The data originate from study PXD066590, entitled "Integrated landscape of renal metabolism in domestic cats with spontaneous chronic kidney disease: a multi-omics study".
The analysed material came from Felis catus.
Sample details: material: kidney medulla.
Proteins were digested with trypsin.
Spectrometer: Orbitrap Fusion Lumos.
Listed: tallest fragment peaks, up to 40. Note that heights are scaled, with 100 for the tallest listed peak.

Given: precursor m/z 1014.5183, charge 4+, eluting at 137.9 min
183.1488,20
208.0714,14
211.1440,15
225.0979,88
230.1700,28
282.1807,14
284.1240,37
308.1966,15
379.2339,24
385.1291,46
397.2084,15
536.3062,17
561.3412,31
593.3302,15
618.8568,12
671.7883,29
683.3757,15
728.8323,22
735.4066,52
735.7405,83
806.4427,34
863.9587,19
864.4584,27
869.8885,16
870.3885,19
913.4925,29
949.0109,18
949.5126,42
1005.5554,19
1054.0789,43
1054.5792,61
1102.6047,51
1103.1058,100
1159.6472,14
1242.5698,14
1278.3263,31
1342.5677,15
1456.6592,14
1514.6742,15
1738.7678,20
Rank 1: SHC(+57.02)ISEVERDELPADLPPLAVDFVEDK(+229.16)EVC(+57.02)K(+229.16) (prob. 99%)
Mods: carbamidomethylation on C3, a TMT 6/10/11-plex tag on K27, carbamidomethylation on C30 and a TMT 6/10/11-plex tag on K31
Molecular formula: C171[13C]8H286N42[15N]2O58S2
Calculated monoisotopic mass: 4054.0433 Da
Explained intensity: 86%
Backbone bonds with an ion: 15 of 30
Order not shown by the fragments: S1-H2, I4-E11, L12-D15, F23-V24, K27-V29, C30-K31
Fragment matches: 183.1488 = int. LP-CO, 211.1440 = int. LP, 225.0979 = b2, 230.1700 = whole tag, 282.1807 = int. LPA, 284.1240 = b5-H2O 2+, 308.1966 = int. LPP, 379.2339 = int. PPLA, 385.1291 = b3, 397.2084 = int. LPAD, 536.3062 = y2, 561.3412 = y5 2+, 593.3302 = int. PPLAVD, 618.8568 = y6 2+, 671.7883 = b11 2+, 683.3757 = y7 2+, 735.4066 = y15 3+, 735.7405 = y15 3+ M+1, 806.4427 = y9 2+, 863.9587 = y10 2+, 864.4584 = y10 2+ M+1, 869.8885 = b15 2+, 870.3885 = b15 2+ M+1, 913.4925 = y11 2+, 949.0109 = y12 2+, 1005.5554 = y13 2+, 1054.0789 = y14 2+, 1054.5792 = y14 2+ M+1, 1102.6047 = y15 2+, 1103.1058 = y15 2+ M+1, 1342.5677 = b11, 1738.7678 = b15